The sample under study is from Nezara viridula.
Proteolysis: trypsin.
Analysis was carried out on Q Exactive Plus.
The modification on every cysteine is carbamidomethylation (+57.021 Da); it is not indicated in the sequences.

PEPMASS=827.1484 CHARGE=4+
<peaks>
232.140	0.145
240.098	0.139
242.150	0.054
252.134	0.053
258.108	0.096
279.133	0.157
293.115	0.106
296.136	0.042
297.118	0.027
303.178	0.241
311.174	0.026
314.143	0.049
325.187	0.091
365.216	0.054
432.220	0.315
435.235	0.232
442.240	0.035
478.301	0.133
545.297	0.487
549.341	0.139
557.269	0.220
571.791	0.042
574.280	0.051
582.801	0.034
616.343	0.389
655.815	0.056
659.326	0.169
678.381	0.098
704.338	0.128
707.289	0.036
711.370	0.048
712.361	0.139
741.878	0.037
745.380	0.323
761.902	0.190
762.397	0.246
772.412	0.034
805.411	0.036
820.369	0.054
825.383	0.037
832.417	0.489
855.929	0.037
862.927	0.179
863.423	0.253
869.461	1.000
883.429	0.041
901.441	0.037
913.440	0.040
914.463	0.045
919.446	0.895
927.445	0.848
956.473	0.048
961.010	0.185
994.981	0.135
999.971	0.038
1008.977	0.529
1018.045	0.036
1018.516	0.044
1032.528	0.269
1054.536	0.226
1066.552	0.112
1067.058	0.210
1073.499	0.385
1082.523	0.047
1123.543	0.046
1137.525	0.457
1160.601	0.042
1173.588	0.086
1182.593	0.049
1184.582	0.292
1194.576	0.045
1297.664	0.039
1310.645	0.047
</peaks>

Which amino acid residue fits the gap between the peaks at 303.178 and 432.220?
A residue mass of 129.043, that of glutamate (E), matches the observed gap of 129.042.

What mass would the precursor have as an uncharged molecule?
From (m/z − 1.00728) × 4 we get 3304.564 Da.

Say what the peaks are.
232.14: y2; 303.18: y3; 432.22: y4; 545.30: y5; 616.34: y6; 745.38: y7; 832.42: y8; 919.45: y9; 1032.53: y10; 1160.60: y11; 442.24: b4; 557.27: b5; 279.13: b5++; 704.34: b6; 914.46: b8; 1173.59: b10; 1310.65: b11; 655.82: b11++; 712.36: b12++; 761.90: b13++; 805.41: b14++; 862.93: b15++; 927.45: b16++; 1008.98: b17++; 1073.50: b18++; 1137.53: b19++; 825.38: b21+++; 901.44: y9-H2O; 571.79: y11-H2O++; 999.97: b17-H2O++; 240.10: int. EQ-H2O; 242.15: int. QL; 258.11: int. EQ; 293.12: int. EY; 762.40: b13++ 13C; 863.42: b15++ 13C

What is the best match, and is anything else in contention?
ARVDDFPLCVHLVSDEYEQLSSEALEAGR (almost certain)
Looks chimeric with: GPPILAEDYLDIQGQPINPWSR [z=3] - 252.13: b3; 365.22: b4; 478.30: b5; 549.34: b6; 659.33: y5; 678.38: b7; 772.41: y6; 869.46: y7; 956.47: b9; 1054.54: y9; 1182.59: y10; 1184.58: b11; 1297.66: b12